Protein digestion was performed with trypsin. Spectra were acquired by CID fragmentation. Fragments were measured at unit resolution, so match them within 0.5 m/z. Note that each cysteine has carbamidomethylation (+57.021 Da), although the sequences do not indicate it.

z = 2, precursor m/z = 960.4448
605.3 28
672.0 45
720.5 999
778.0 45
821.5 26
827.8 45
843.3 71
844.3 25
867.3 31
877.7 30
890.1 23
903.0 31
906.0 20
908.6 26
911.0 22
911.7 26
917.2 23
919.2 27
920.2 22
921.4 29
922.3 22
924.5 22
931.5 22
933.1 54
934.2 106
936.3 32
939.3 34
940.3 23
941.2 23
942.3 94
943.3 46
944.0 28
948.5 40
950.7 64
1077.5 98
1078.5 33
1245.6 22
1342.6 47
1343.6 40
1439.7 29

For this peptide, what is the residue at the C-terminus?
Residue: arginine (R).

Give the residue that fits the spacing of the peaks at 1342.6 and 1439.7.
Observed difference: 97.1. Matching residue: proline (P). Residue mass: 97.1.

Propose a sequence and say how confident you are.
{"DYSDPPPAPLFDMGELR": "99%"}

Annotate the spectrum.
m/z 605.3: y5
m/z 720.5: y13++
m/z 778.0: y14++
m/z 821.5: y15++
m/z 843.3: b8
m/z 844.3: b8 iso1
m/z 867.3: y7
m/z 903.0: y16++
m/z 1077.5: y9
m/z 1078.5: y9 iso1
m/z 1245.6: y11
m/z 1342.6: y12
m/z 1343.6: y12 iso1
m/z 1439.7: y13

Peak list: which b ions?
b8.